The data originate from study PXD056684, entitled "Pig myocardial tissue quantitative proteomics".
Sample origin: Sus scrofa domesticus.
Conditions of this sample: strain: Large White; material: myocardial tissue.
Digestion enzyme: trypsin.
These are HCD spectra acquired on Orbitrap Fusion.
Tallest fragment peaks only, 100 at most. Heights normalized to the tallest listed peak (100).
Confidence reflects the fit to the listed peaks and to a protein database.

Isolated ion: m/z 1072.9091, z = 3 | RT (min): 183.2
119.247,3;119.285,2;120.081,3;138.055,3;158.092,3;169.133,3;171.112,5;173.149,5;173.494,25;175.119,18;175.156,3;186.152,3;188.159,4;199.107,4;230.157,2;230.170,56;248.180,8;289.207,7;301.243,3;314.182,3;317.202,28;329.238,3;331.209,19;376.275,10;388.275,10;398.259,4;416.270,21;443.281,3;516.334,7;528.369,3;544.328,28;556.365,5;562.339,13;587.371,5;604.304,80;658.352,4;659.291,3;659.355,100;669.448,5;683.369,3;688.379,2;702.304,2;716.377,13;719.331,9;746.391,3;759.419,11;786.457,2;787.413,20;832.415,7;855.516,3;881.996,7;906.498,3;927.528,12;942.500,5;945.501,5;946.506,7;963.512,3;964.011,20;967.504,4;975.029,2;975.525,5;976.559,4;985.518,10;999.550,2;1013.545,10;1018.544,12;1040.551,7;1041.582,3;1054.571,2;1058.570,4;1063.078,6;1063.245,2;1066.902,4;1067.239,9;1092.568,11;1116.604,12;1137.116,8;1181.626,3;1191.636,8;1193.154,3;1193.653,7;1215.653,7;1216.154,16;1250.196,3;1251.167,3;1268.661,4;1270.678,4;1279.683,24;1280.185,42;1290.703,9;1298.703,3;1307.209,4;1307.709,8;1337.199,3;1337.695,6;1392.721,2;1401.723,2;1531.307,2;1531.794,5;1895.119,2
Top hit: [TMT6plex]-SVQN[Deamidated]GAPTPVSGEK[TMT6plex]DVVFLIDGSEGVR (almost certain)
Molecular formula: C135[13C]8H232N34[15N]2O47
Precursor error: -0.8 ppm
Matched intensity: 79%
Labelled peaks: 120.081 (immonium F), 158.092 (y1-NH3), 171.112 (int PT-CO), 175.119 (y1), 199.107 (int PT), 230.170 (whole tag), 289.207 (a1), 314.182 (y3-NH3), 317.202 (b1), 331.209 (y3), 388.275 (a2), 398.259 (b2-H2O), 416.270 (b2), 516.334 (a3), 544.328 (b3), 604.304 (y6), 659.355 (b4), 688.379 (a5), 702.304 (y7-NH3), 716.377 (b5), 719.331 (y7), 759.419 (a6), 787.413 (b6), 832.415 (y8), 881.996 (y14++), 906.498 (b14++), 945.501 (y9), 964.011 (b15++), 967.504 (b8-H2O), 975.029 (y16++), 975.525 (y16++ isotope), 985.518 (b8), 1013.545 (b16++), 1018.544 (y17++), 1054.571 (b17-NH3++), 1063.078 (b17++), 1066.902 (prec-H2O+++), 1067.239 (prec-NH3+++), 1092.568 (y10), 1116.604 (y19++), 1181.626 (b10), 1191.636 (y11), 1193.154 (b19++), 1193.653 (b19++ isotope), 1215.653 (y21++), 1216.154 (y21++ isotope), 1251.167 (y22++), 1268.661 (b11), 1270.678 (y23-H2O++), 1279.683 (y23++), 1280.185 (y23++ isotope), 1290.703 (y12), 1298.703 (b21-NH3++), 1307.209 (b21++), 1307.709 (b21++ isotope), 1337.199 (y24++), 1337.695 (y24++ isotope), 1392.721 (y25-NH3++)